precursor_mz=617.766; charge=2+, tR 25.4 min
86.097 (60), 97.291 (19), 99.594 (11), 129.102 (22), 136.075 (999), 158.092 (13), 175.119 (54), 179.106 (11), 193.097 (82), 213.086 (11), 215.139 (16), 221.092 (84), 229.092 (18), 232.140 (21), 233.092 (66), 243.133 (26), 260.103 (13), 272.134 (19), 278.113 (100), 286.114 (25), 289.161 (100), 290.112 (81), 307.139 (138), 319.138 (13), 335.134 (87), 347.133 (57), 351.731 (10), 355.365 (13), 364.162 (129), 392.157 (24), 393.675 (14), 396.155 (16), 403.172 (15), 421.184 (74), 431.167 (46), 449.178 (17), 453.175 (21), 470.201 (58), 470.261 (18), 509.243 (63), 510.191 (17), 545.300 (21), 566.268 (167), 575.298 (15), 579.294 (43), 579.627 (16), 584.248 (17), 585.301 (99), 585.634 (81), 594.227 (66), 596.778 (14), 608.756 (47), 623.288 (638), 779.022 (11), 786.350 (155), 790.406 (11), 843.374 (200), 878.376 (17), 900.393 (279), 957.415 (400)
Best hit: GGYGGGYGGGYGGR
ID confidence: very high
Formula: C53H71N17O18
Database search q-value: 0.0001
Protein match: Domain K-type RNA binding proteins family protein (TGGT1_235930, A0A125YQ53)
Location: 465-478
Species: Toxoplasma gondii
Peak annotations: 136.075: imm(Y), 623.288: y7, 957.415: y11, 900.393: y10, 843.374: y9, 566.268: y6, 786.350: y8, 307.139: a4, 364.162: a5, 278.113: b3, 289.161: y3, 335.134: b4, 221.092: internal-GY, 193.097: internal-GY-CO, 421.184: a6, 594.227: b7-H2O, 509.243: y5, 175.119: y1, 608.756: precursor-H2O++, 431.167: b6-H2O, 392.157: b5, 232.140: y2, 272.134: y3-NH3, 449.178: b6, 393.675: y8++, 260.103: b3-H2O, 158.092: y1-NH3

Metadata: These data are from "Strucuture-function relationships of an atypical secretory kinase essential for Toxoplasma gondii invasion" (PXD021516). Sample source (organism): Toxoplasma gondii GT1. Toxoplasma gondii tachyzoites with the rhoptry kinase RON13 knocked down were compared with parental parasites. RON4 was immunoprecipitated and analysed by mass spectrometry to study the RON complex. The study aims to show how RON13 affects phosphorylation and invasion. Digestion: trypsin. Acquisition instrument: Q Exactive Plus.